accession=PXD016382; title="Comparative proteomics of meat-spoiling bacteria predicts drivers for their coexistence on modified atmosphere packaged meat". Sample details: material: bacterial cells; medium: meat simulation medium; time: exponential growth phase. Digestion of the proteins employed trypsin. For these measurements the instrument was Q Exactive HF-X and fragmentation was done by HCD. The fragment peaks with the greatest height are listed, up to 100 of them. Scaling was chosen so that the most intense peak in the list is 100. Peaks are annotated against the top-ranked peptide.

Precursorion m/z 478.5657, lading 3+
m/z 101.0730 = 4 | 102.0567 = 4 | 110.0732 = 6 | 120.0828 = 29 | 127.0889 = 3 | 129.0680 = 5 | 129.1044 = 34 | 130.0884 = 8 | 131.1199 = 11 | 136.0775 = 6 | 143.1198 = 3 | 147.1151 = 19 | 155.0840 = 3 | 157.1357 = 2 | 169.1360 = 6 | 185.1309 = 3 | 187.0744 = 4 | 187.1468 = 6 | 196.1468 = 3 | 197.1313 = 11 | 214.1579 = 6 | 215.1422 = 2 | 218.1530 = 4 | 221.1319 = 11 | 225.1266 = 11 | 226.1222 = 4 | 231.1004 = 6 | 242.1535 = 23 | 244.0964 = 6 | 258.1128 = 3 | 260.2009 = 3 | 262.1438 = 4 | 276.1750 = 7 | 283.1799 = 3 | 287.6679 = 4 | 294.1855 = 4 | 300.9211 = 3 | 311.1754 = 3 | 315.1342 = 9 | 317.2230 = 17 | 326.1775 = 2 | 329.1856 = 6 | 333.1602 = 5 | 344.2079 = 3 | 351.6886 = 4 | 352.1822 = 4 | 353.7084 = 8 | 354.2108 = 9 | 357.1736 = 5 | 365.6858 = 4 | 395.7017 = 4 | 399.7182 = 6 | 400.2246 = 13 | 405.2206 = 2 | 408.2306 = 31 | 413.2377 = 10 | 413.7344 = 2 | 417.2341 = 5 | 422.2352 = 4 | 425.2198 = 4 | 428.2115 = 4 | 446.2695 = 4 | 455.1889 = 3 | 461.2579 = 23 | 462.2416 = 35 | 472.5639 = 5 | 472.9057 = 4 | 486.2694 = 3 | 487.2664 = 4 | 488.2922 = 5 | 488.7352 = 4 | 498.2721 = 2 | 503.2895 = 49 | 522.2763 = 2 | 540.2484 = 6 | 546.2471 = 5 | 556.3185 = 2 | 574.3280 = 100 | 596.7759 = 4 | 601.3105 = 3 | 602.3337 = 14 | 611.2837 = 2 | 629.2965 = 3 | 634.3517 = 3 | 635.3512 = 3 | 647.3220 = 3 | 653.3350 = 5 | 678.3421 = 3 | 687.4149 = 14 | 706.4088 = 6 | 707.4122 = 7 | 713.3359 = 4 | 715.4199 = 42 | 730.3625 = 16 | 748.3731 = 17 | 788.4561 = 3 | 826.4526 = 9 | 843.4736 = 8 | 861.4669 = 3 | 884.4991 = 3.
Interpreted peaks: 425.2198 y3 +YSR | 540.2484 y4 +D | 653.3350 y5 +I | 395.7017 y6++ +H | 488.7352 y8++ +GE | 546.2471 y9++ +D | 596.7759 y10++ +T | 242.1535 b2 +QL | 225.1266 b2-NH3 | 326.1775 b3-NH3 | 101.0730 a1 | 214.1579 a2 | 472.5639 p-H2O+++ | 102.0567 imm E | 110.0732 imm H | 136.0775 imm Y
Likeliest peptide: QLTDGEHIDYSR
Confidence in the match: highly likely, 90%
Monoisotopic mass: 1432.6583 Da
Precursor mass error: +11.8 ppm
Share of listed intensity explained: 12%
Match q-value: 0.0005
Species: Brochothrix thermosphacta
Another precursor seems to contribute: FKEQGGTIAGEGIK (3+), giving 147.1151 y1 | 260.2009 y2 | 276.1750 b2 | 317.2230 y3 | 405.2206 b3 | 446.2695 y4 | 503.2895 y5 | 574.3280 y6 | 647.3220 b6 | 687.4149 y7 | 748.3731 b7